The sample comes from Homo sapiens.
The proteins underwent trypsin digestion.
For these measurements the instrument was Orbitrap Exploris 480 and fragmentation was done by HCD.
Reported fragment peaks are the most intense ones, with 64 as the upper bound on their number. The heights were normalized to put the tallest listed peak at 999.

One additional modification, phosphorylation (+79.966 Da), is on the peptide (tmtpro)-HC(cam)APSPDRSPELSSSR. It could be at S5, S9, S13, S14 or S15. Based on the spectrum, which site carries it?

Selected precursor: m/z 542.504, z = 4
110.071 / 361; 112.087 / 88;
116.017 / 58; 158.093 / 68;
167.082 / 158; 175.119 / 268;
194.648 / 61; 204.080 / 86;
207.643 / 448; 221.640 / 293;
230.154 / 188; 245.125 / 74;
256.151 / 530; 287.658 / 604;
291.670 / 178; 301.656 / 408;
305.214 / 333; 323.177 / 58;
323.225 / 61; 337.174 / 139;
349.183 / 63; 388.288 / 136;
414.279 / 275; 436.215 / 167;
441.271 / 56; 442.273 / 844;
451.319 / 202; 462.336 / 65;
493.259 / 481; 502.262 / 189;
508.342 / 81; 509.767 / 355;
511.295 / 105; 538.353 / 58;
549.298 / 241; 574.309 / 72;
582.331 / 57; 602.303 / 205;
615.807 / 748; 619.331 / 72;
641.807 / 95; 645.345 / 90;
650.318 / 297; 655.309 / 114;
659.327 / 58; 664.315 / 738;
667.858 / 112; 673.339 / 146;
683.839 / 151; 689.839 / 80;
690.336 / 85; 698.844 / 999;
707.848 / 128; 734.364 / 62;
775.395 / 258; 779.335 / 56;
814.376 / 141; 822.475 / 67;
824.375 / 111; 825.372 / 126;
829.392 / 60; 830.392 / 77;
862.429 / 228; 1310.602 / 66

The ion evidence from y9++ at 509.767, y11++ at 615.807 and y8 at 862.429 matches a modified S5 and not a modification on S9. What is seen for y9++ at 509.767, y11++ at 615.807 and y7 at 775.395 fits S5 and does not fit S13. When tested against y9++ at 509.767, y11++ at 615.807 and y7 at 775.395, the placement at S5 holds and the placement at S14 does not. Result: site S5, (tmtpro)-HC(cam)APS(ph)PDRSPELSSSR.

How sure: 99%
Peak identities: 175.119 [y1] | 349.183 [y3] | 436.215 [y4] | 549.298 [y5] | 775.395 [y7] | 862.429 [y8] | 509.767 [y9++] | 615.807 [y11++] | 442.273 [b1] | 221.640 [b1++] | 602.303 [b2] | 301.656 [b2++] | 673.339 [b3] | 337.174 [b3++] | 158.093 [y1-NH3] | 245.125 [y2-NH3] | 650.318 [y12-H3PO4++] | 698.844 [y13-H3PO4++] | 734.364 [y14-H3PO4++] | 814.376 [y15-H3PO4++] | 414.279 [a1] | 574.309 [a2] | 645.345 [a3] | 110.071 [immonium H] | 112.087 [immonium R-NH3] | 305.214 [cleaved tag]